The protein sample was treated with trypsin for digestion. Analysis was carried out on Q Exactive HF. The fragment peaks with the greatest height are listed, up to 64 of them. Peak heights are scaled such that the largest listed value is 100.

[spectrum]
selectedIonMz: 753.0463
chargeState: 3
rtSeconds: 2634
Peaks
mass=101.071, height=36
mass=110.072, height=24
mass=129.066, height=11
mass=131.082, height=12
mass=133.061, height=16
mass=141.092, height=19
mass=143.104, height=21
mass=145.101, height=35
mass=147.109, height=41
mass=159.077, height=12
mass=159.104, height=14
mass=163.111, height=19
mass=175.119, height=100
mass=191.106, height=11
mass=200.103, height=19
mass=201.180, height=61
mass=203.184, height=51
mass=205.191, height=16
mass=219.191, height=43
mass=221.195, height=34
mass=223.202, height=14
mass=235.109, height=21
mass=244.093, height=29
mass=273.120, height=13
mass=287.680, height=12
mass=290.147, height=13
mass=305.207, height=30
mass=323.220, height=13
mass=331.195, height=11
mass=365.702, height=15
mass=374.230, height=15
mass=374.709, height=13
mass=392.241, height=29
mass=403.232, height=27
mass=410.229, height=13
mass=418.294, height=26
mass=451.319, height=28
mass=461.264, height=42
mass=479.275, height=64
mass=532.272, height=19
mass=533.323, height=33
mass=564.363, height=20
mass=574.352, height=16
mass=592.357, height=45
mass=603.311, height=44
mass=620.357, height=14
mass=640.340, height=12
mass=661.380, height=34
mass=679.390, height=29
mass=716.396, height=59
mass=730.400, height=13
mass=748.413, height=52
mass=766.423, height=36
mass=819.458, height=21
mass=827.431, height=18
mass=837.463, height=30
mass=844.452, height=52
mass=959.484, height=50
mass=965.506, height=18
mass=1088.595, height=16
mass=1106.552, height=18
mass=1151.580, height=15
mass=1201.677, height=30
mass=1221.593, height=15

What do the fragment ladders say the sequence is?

Precursor m/z = 753.0463, charge = 3+, neutral mass = 2256.117 Da.

y series, C-terminal residue first, counted from water plus a proton (19.018):
y1 175.119: +156.101 = R
y2 290.147: +115.028 = D
y3 403.232: +113.085 = L/I
y4 532.272: +129.040 = E
y5 603.311: +71.039 = A
y6 716.396: +113.085 = L/I
y7 844.452: +128.056 = Q
y8 959.484: +115.032 = perhaps D
y9 1106.552: +147.068 = F
y10 1221.593: +115.041 = D
From the last y ion to the intact peptide (MH+): 1035.53 = a gap, not read here

b ions, from the N-terminus, starting at a proton (1.007):
b1 392.241: +391.234 = S with the terminal +304.21
b2 479.275: +87.034 = S
b3 592.357: +113.082 = L/I
b4 679.390: +87.033 = S
b5 766.423: +87.033 = S
b6 837.463: +71.040 = A
b7 965.506: +128.043 = Q
b? 1151.580: +186.074 = a gap, perhaps W, or A + D, or E + G

Joining the ladders at b 965.506 and y 1221.593: 71.03 = A

Sequence with mass gaps: (itraq8)-SSLSSAQADF{115.032}QLAELDR. Each L may be isoleucine.

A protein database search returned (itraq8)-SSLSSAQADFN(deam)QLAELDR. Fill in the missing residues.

The gap of 115.032 is N(deam), calculated 115.027.
Peptide mass: 2256.118 Da (calculated).

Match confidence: 0.99
Ion assignments: imm Q = 101.071; internal-SA-CO = 131.082; internal-SA = 159.077; y1 = 175.119; internal-AQ = 200.103; internal-N(deam)Q = 244.093; y2-NH3 = 273.120; y2 = 290.147; b1 = 392.241; y3 = 403.232; b2-H2O = 461.264; b2 = 479.275; y4 = 532.272; a3 = 564.363; b3-H2O = 574.352; b3 = 592.357; y5 = 603.311; b4-H2O = 661.380; b4 = 679.390; y6 = 716.396; b5-H2O = 748.413; b5 = 766.423; b6-H2O = 819.458; y7-NH3 = 827.431; b6 = 837.463; y7 = 844.452; y8 = 959.484; b7 = 965.506; y9 = 1106.552; b9 = 1151.580; y10 = 1221.593